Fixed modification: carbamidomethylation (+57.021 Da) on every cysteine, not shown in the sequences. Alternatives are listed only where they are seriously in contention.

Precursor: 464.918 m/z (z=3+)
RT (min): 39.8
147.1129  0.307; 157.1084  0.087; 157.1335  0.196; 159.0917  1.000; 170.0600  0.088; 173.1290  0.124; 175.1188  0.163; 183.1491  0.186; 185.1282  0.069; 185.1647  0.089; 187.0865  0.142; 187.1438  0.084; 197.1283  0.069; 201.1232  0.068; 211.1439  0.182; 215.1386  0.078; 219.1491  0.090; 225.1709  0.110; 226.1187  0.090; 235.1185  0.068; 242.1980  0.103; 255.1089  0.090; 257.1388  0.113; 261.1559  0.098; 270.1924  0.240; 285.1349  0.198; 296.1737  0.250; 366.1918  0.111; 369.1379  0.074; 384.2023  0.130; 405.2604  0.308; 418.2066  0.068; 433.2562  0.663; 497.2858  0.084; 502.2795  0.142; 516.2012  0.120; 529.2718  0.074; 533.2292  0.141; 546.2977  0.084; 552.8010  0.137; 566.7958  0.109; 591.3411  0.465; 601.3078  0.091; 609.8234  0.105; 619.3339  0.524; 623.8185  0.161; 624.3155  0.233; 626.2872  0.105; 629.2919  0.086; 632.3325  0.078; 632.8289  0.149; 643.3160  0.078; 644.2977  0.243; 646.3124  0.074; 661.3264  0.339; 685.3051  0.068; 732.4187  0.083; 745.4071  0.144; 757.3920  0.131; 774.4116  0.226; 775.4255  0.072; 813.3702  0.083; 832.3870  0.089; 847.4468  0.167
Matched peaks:
ion	m/z
y1 +K	147.1129
y2 +N	261.1559
y4 +RE	546.2977
y5 +D	661.3264
y6 +I	774.4116
b2 +RL	270.1924
b3 +Y	433.2562
b4 +W	619.3339
b5 +I	732.4187
b6 +D	847.4468
b7 2+ +R	502.2795
b8 2+ +E	566.7958
b9 2+ +N	623.8185
y3-NH3 2+	187.0865
y4-NH3	529.2718
y5-H2O	643.3160
y5-NH3	644.2977
a2	242.1980
a3	405.2604
a4	591.3411
imm W	159.0917
b9 2+ isotope	624.3155
Peptide call: RLYWIDRENK (very strong, 99%)
Mods: none; Molecular formula: C63H97N19O17; Bonds covered: 8 of 9; Source protein: Low-density lipoprotein receptor-related protein 2 (LRP2, F6ZGI6); Position in protein: 3246-3255; Taxon: Equus caballus

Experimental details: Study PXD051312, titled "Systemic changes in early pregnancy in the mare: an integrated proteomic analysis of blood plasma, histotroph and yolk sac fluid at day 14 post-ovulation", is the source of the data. Sample from Equus caballus. Protease: trypsin. Tandem mass spectra were obtained by HCD.